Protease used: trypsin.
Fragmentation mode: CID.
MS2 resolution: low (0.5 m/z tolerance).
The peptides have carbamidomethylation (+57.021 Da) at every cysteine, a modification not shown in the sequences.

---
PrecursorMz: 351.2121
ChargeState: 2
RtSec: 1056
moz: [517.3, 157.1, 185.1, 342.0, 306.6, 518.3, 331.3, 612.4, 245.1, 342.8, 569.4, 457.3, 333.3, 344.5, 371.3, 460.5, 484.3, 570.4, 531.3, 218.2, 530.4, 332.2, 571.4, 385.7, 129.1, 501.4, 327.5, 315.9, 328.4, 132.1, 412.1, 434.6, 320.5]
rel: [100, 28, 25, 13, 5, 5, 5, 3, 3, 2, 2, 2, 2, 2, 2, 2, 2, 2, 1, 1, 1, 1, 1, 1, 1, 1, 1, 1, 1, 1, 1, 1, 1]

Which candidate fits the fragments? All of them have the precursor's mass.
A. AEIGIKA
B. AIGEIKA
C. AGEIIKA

The answer is B.

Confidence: 99%
Interpreted peaks: 157.1 is a2, 185.1 is b2, 331.3 is y3, 342.0 is precursor-H2O^2, 517.3 is y5, 518.3 is y5 13C